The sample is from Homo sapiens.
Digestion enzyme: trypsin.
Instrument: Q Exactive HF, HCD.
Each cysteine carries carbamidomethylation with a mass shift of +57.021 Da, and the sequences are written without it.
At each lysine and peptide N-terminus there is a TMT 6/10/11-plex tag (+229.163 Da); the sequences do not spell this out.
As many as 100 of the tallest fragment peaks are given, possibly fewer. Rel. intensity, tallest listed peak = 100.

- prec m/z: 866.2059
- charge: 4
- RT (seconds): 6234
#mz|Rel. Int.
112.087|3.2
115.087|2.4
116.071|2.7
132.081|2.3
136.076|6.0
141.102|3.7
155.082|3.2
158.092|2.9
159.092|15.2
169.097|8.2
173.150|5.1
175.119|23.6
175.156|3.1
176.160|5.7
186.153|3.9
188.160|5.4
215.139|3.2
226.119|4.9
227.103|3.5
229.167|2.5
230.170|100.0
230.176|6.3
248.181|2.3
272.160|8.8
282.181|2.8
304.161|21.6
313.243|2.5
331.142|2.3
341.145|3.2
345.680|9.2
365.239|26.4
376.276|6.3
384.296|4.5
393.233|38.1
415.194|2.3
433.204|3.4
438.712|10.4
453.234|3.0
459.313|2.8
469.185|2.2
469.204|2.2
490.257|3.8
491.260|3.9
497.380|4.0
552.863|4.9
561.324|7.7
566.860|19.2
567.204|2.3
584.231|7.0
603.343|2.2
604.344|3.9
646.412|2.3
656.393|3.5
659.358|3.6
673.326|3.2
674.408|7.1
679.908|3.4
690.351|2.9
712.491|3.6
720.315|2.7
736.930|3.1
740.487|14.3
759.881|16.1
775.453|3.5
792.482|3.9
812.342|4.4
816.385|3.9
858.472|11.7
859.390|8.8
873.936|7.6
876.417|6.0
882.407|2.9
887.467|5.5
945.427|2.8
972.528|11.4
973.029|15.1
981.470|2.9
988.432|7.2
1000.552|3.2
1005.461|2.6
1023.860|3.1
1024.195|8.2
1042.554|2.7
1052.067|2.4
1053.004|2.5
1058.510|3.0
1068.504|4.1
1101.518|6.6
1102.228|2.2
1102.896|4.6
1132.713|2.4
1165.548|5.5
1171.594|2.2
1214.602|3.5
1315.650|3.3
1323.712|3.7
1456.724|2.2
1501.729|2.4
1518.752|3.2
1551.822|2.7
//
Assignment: YPALTKPENQDIDWTLLEGETREER
Match probability: 99%
Monoisotopic mass: 3460.7880 Da | Error: +1.9 ppm | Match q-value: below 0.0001 | Protein: Plastin-3 (PLS3, P13797) | Species: Homo sapiens
Labelled peaks: 230.170 = tag ion, 393.233 = b1, 365.239 = a1, 175.119 = y1, 304.161 = y2, 566.860 = b6++, 759.881 = y12++, 159.092 = imm W, 973.029 = b13++ 13C, 740.487 = int. PALTK, 858.472 = b11++, 972.528 = b13++, 438.712 = y7++, 345.680 = y5++, 859.390 = y7-NH3, 169.097 = int. PA, 1024.195 = y24+++ 13C, 561.324 = b3, 873.936 = y14++, 988.432 = y8-NH3, 674.408 = b4, 584.231 = int. PENQD, 1101.518 = y9-NH3, 136.076 = imm Y, 876.417 = y7, 1165.548 = y19++, 141.102 = int. PA-CO, 1214.602 = y10-NH3, 775.453 = b5, 656.393 = b4-H2O, 227.103 = int. PE, 433.204 = y3, 679.908 = b8++, 1315.650 = y11-NH3, 1518.752 = y12, 112.087 = imm R-NH3, 341.145 = int. PEN, 673.326 = y5-NH3, 215.139 = int. LT, 1023.860 = y24+++, 736.930 = b9++, 690.351 = y5, 158.092 = y1-NH3, 282.181 = int. PAL, 459.313 = int. TK, 1005.461 = y8, 1501.729 = y12-NH3, 1132.713 = b6, 646.412 = a4, 415.194 = y3-H2O, 469.204 = int. PENQ